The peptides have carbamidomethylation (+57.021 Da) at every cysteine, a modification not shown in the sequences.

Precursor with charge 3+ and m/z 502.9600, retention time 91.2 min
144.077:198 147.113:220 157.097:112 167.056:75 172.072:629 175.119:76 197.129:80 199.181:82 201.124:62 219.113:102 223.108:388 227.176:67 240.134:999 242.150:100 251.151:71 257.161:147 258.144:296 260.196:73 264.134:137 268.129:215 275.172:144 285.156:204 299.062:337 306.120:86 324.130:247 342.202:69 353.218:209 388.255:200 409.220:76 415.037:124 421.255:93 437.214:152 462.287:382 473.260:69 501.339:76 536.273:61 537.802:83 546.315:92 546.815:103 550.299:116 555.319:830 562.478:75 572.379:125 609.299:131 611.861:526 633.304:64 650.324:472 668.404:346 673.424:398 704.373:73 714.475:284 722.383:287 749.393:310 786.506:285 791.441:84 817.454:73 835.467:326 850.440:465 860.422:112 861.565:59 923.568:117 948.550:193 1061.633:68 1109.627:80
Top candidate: (carb)-QLLGEHLTAILQK (prob. 0.99)
PTMs: carbamylation on the N-terminus
Chemical formula: C67H115N19O20
Monoisotopic mass: 1505.8566 Da
Error: +1.1 ppm
Observed mass: 1505.858 Da
Stretches of unproven order: G4-E5
What each peak is: 144.077 (a1), 147.113 (y1), 172.072 (b1), 199.181 (int LL-CO), 227.176 (int LL), 242.150 (int LQ), 251.151 (int HL), 257.161 (a2), 258.144 (y2-NH3), 268.129 (b2-NH3), 275.172 (y2), 285.156 (b2), 306.120 (int GEH-H2O), 324.130 (int GEH), 388.255 (y3), 437.214 (int LGEH), 462.287 (y8 2+), 501.339 (y4), 546.315 (y10-H2O 2+), 546.815 (y10-H2O 2+ M+1), 555.319 (y10 2+), 572.379 (y5), 611.861 (y11 2+), 668.404 (y12 2+), 673.424 (y6), 786.506 (y7), 923.568 (y8), 1109.627 (y10)

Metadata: Sample organism: Homo sapiens. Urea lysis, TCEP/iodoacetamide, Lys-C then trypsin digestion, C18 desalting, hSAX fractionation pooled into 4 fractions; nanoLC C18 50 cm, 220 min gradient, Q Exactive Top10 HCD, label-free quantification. Digestion protease: trypsin. Fragmentation method: HCD.